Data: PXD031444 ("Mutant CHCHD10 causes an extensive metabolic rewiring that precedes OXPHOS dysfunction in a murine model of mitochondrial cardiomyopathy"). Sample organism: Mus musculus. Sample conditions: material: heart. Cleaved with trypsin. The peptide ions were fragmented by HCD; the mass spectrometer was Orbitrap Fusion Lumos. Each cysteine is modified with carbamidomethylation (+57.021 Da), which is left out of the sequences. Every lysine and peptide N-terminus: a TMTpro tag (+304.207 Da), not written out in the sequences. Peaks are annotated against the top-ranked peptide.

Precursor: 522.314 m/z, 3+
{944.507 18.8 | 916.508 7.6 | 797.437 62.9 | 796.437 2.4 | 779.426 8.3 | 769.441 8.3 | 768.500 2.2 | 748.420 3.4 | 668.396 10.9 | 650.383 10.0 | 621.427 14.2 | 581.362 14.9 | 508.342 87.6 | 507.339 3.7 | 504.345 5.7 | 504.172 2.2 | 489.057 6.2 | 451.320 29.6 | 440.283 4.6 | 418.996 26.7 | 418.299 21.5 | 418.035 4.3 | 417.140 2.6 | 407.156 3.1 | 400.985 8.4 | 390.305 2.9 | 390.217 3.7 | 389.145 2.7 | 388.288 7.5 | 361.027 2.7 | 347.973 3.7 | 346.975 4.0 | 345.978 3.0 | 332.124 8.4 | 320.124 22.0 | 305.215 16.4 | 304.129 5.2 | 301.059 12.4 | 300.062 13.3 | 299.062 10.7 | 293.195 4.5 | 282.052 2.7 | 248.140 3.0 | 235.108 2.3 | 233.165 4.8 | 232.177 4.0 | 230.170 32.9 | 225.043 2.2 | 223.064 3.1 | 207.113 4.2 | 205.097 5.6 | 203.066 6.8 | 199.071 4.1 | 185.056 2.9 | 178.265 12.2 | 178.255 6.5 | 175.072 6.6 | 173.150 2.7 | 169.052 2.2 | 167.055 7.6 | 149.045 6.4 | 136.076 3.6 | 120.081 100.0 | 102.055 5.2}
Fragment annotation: y1 at 451.320; y2 at 508.342; y3 at 621.427; y4 at 768.500; b1 at 418.299; b2 at 581.362; b3 at 668.396; b4 at 797.437; b5 at 944.507; b3-H2O at 650.383; b4-H2O at 779.426; a1 at 390.305; a4 at 769.441; a5 at 916.508; immonium E at 102.055; immonium F at 120.081; immonium Y at 136.076; whole tag at 305.215
Rank 1: LYSEFLGK (99%)
Modified residues: only the fixed ones | Calculated mass: 1563.9158 Da | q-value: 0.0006 | Precursor neutral mass: 1563.920 Da | Order not fixed by the main ion series: none